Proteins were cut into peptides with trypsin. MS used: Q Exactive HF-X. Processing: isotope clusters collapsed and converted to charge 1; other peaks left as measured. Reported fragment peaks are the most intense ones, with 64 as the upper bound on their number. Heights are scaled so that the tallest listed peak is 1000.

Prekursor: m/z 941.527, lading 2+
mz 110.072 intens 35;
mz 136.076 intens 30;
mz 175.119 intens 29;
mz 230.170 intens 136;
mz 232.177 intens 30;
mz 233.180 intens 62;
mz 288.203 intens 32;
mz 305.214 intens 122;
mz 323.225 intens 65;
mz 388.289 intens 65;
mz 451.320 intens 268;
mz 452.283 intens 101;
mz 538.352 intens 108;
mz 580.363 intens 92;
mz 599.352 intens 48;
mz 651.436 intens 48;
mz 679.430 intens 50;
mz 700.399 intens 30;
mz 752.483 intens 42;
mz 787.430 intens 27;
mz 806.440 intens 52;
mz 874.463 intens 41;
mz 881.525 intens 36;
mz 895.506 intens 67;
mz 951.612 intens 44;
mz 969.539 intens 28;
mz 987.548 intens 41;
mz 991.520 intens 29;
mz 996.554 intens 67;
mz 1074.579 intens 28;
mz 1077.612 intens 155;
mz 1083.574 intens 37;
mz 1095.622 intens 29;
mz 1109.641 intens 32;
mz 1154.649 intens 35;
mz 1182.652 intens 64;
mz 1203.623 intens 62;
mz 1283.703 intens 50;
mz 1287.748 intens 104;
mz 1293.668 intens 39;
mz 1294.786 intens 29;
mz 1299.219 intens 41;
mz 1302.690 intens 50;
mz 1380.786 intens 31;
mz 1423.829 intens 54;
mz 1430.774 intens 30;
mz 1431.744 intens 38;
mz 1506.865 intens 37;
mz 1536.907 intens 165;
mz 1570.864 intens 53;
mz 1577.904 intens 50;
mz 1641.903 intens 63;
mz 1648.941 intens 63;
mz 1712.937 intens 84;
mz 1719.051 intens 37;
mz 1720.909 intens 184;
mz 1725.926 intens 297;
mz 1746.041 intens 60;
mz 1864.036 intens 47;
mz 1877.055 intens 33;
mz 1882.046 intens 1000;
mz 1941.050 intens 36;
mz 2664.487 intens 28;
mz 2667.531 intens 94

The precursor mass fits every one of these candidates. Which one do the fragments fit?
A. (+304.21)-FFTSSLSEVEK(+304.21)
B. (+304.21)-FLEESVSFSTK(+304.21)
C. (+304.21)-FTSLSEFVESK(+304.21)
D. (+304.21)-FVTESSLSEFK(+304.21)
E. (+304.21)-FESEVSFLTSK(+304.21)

Which one? A, (+304.21)-FFTSSLSEVEK(+304.21). Matches (b and y ions) = 18 for A, 4 for B, 6 for C, 4 for D and 6 for E.

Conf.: 0.99
Peak labels:
* 451.320 = y1
* 580.363 = y2
* 679.430 = y3
* 895.506 = y5
* 1095.622 = y7
* 1182.652 = y8
* 1283.703 = y9
* 1430.774 = y10
* 452.283 = b1
* 599.352 = b2
* 700.399 = b3
* 787.430 = b4
* 874.463 = b5
* 987.548 = b6
* 1074.579 = b7
* 1203.623 = b8
* 1302.690 = b9
* 1431.744 = b10
* 1077.612 = y7-18
* 969.539 = b6-18
* 1882.046 = parent
* 305.214 = cleaved tag